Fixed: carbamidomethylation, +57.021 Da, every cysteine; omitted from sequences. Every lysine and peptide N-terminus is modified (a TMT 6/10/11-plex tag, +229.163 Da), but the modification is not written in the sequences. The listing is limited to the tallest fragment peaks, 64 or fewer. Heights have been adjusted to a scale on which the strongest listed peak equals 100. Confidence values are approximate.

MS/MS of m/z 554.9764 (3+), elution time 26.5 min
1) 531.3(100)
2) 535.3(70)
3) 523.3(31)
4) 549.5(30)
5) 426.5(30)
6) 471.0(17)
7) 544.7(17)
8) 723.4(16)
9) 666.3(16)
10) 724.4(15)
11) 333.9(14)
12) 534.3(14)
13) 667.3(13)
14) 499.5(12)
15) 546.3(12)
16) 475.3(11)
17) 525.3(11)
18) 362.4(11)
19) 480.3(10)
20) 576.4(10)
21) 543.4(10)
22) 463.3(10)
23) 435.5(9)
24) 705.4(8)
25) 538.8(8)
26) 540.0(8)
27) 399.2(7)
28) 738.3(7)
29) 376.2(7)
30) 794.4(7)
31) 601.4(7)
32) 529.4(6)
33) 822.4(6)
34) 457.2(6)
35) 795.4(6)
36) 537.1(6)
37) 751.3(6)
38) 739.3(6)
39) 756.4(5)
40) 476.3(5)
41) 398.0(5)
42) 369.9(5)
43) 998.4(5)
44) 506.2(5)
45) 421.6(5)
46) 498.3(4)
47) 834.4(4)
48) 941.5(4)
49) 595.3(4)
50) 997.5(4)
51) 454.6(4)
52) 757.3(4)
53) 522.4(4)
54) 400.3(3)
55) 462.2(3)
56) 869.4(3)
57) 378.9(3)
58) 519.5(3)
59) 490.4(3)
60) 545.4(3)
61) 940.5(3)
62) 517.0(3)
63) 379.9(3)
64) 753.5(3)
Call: SSAPPSLAGPAVSHR
ID confidence: 0.99
Lower-ranked matches: none found
Modified residues: only the fixed ones
Elemental formula: C69[13C]4H120N21[15N]O22
Theoretical neutral mass: 1661.9052 Da
Share of listed intensity explained: 32%
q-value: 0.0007
Protein: Helicase SRCAP (SRCAP, Q6ZRS2)
Protein's organism: Homo sapiens
Peaks accounted for:
b7-18^2 426.5
b8^2 471.0
y7 723.4
y6 666.3
y6^2 333.9
b9^2 499.5
y11^2 546.3
b3 475.3
y7^2 362.4
y4-18 480.3
b7^2 435.5
y7-18 705.4
b10-18^2 538.8
y3 399.2
a2 376.2
y8 794.4
b3-18 457.2
b6 756.4
y4 498.3
b9 997.5
b7 869.4
b8 940.5

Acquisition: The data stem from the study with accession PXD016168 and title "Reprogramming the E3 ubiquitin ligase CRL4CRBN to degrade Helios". Sample organism: Homo sapiens. The sample: run type: fraction series; strain: Jurkat; material: cells; health: T-cell acute lymphoblastic leukemia cell line; time: 4 hours; tmt channels: vehicle (DMSO) x3, ALV1 1 µM, ALV2 1 µM; fraction: 5. Protein digestion was performed with trypsin. Mass spectrometer Orbitrap Fusion Lumos, fragmentation CID. Fragment tolerance: 0.5 m/z.